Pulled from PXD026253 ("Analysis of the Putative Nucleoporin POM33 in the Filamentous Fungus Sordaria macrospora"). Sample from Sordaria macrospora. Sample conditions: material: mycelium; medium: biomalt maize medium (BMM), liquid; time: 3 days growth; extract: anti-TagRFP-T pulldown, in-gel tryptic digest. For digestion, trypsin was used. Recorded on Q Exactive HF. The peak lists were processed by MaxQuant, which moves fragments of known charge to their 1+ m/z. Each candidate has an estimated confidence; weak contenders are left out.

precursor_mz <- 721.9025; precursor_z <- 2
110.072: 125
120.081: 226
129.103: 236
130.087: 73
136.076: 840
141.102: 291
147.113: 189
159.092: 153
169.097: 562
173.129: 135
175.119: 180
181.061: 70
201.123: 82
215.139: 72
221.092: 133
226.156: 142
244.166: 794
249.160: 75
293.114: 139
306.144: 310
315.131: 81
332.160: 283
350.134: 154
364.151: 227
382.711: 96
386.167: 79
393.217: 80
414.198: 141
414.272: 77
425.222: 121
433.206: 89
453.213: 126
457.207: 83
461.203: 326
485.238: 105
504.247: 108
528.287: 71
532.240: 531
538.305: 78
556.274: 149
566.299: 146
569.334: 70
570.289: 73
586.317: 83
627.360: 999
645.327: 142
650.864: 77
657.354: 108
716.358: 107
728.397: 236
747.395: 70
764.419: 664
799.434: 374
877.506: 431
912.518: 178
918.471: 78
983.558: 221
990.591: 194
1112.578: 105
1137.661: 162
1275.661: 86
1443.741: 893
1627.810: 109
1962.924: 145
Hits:
  AAYFLLHPNQLR (0.90)
Modified residues: none
Formula: C68H103N19O16
Theoretical neutral mass: 1441.7830 Da
Backbone bonds with an ion: 7 of 11
Protein's organism: Sordaria macrospora
Measured neutral mass: 1441.790 Da
Order taken from the database: P8-L11
Assignments: y5 at 627.360, imm Y at 136.076, y6 at 764.419, y7 at 877.506, b3 at 306.144, imm F at 120.081, y8 at 990.591, y1 at 175.119, y9 at 1137.661, b5 at 566.299, b4 at 453.213, imm H at 110.072, a4 at 425.222, y6++ at 382.711, a5 at 538.305, y10++ at 650.864, y9++ at 569.334, y6-NH3 at 747.395